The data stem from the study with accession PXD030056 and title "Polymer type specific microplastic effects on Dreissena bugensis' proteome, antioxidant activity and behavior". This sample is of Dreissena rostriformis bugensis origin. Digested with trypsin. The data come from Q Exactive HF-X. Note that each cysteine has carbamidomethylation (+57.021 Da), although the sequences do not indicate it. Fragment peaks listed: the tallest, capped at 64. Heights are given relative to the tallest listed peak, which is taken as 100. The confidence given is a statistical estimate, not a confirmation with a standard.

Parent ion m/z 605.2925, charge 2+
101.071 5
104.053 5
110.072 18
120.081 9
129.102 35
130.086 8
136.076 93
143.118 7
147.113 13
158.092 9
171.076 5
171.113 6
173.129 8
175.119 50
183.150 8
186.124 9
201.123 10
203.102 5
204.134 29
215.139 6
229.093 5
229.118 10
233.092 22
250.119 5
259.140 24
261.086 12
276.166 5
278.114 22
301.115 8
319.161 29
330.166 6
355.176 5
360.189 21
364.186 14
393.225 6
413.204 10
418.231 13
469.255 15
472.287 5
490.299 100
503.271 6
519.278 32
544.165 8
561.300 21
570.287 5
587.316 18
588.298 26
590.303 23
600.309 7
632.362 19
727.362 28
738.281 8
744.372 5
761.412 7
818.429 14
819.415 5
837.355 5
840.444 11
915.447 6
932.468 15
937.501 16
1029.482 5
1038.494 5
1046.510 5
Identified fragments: y(1) +K = 147.113; y(2) +G = 204.134; y(3) +D = 319.161; y(4) +V = 418.231; y(5) +T = 519.278; y(6) +I = 632.362; y(7) +E = 761.412; y(8) +G = 818.429; y(9) +N = 932.468; y(10) +N = 1046.510; b(2) +YN = 278.114; y(1)-H2O = 129.102; y(1)-NH3 = 130.086; y(2)-H2O = 186.124; y(7)-NH3 = 744.372; y(9)-NH3 = 915.447; y(10)-NH3 = 1029.482; b(2)-NH3 = 261.086; a(2) = 250.119; internal NGE = 301.115; imm. Y = 136.076
Call: YNNGEITVDGK [99%]
Modifications: none | Molecular formula: C51H80N14O20 | Share of listed intensity explained: 40% | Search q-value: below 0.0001 | From protein: AP-3 complex subunit delta domain-containing protein (DPMN_085914, A0A9D4BKP6) | Residues: 1250-1260 | Observed mass: 1208.570 Da